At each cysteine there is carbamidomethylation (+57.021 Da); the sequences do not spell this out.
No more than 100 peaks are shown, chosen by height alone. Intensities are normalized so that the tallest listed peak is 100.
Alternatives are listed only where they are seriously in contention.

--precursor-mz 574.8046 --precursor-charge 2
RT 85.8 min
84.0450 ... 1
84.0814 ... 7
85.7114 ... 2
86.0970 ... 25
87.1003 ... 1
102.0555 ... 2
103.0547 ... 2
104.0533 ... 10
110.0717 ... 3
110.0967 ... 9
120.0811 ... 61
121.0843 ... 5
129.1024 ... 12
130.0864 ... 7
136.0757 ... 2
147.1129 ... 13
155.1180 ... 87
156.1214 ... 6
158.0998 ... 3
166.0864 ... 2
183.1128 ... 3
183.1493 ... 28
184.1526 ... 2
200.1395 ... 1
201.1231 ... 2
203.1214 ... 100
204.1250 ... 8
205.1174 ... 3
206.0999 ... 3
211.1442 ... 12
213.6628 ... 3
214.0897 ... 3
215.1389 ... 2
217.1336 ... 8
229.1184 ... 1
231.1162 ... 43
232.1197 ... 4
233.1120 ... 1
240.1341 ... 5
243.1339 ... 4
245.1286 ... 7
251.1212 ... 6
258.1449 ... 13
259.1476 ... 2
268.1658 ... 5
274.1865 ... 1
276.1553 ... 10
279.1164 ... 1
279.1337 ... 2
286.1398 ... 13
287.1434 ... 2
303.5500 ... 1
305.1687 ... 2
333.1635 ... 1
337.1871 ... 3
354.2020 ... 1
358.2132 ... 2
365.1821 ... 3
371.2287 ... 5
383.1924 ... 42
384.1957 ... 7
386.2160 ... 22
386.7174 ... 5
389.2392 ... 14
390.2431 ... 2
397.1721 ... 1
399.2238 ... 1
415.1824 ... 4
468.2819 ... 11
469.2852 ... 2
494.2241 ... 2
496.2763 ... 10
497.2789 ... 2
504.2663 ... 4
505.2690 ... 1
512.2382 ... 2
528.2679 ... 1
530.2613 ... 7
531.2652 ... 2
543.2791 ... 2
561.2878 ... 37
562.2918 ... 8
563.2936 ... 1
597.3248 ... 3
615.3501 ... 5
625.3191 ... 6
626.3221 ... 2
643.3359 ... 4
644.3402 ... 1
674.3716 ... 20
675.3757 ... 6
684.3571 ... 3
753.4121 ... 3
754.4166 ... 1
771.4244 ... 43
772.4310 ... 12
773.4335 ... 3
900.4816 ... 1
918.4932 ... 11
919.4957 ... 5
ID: VMFPIGDIEK
How sure: 99%
Modified residues: none
Monoisotopic mass: 1147.5947 Da
Precursor error: -0.1 ppm
Share of listed intensity explained: 78%
Cleavages seen: 8 of 9
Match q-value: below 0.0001
Taxon: Staphylococcus aureus
Measured neutral mass: 1147.595 Da
Peak identities:
y1	147.1129
y2	276.1553
y3	389.2392
y4	504.2663
y5	561.2878
y6	674.3716
y7	771.4244
y7++	386.2160
y8	918.4932
b2	231.1162
y1-H2O	129.1024
y1-NH3	130.0864
y2-H2O	258.1449
y3-H2O	371.2287
y5-H2O	543.2791
y7-H2O	753.4121
y8-H2O	900.4816
a2	203.1214
internal-PI-CO	183.1493
internal-DI-CO	201.1231
internal-PI	211.1442
internal-IE-CO	215.1389
internal-FP-CO	217.1336
internal-DI	229.1184
internal-IE	243.1339
internal-FP	245.1286
internal-MF-CO	251.1212
internal-PIG	268.1658
internal-MF	279.1164
internal-IGD	286.1398
internal-FPI	358.2132
internal-PIGD	383.1924
internal-IGDI	399.2238
internal-GDIE	415.1824
internal-PIGDI	496.2763
internal-PIGDIE	625.3191
imm. E-H2O	84.0450
imm. K-NH3	84.0814
imm. L/I	86.0970
imm. E	102.0555
imm. M	104.0533
imm. F	120.0811
imm. L/I isotope	87.1003
imm. F isotope	121.0843
internal-PI-CO isotope	184.1526
a2 isotope	204.1250
b2 isotope	232.1197
y2-H2O isotope	259.1476
internal-IGD isotope	287.1434
internal-PIGD isotope	384.1957
y7++ isotope	386.7174
y3 isotope	390.2431
internal-PIGDI isotope	497.2789
y4 isotope	505.2690
y5 isotope	562.2918
y5 2nd isotope	563.2936
internal-PIGDIE isotope	626.3221
y6 isotope	675.3757
y7-H2O isotope	754.4166
y7 isotope	772.4310
y7 2nd isotope	773.4335
y8 isotope	919.4957

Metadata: Sample: Staphylococcus aureus. Cells were lysed with lysostaphin and deoxycholate, reduced with TCEP, alkylated with chloroacetamide, precipitated with chloroform-methanol, digested with trypsin and desalted on C18. Analysis was by nanoLC reversed-phase C18 on a Q Exactive HF-X with nano-ESI. The sample: strain: SA191REV (sequence type 239); material: cells; medium: LB. The sample was digested using trypsin.